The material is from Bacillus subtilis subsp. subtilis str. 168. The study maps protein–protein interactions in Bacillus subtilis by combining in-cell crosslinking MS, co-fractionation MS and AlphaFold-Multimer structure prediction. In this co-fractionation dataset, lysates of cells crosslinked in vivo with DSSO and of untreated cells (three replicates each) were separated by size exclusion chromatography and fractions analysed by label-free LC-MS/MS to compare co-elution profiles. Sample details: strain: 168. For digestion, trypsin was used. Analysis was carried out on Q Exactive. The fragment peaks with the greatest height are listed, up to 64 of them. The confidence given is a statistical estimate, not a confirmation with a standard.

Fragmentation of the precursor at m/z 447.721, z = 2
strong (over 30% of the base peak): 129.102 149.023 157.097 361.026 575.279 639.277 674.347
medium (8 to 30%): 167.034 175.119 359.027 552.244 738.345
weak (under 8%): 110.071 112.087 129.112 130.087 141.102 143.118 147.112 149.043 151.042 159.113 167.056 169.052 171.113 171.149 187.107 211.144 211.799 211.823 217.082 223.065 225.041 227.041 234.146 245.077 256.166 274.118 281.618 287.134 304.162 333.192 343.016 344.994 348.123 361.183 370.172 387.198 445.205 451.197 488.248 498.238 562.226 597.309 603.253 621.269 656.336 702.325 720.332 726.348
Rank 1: GVVSTM(ox)ER (confidence 99%)
Modified residues: oxidation on M6
Elemental formula: C35H63N11O14S
Calculated monoisotopic mass: 893.4277 Da
Intensity explained: 58%
Bonds covered: 6 of 7
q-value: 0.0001
Protein: Threonine--tRNA ligase 1 (thrS, P18255)
Precursor neutral mass: 893.427 Da
Order not fixed by the main ion series: G1-V2
Annotated peaks: {"y1": 175.119, "y2": 304.162, "y3": 451.197, "y4": 552.244, "y5": 639.277, "y6": 738.345, "b2": 157.097, "b3": 256.166, "y2-NH3": 287.134, "y3-CH4SO": 387.198, "y4-CH4SO": 488.248, "y5-CH4SO": 575.279, "y5-H2O": 621.269, "y6-CH4SO": 674.347, "a2": 129.102, "internal VS-CO": 159.113, "internal VS": 187.107, "imm(R-NH3)": 112.087}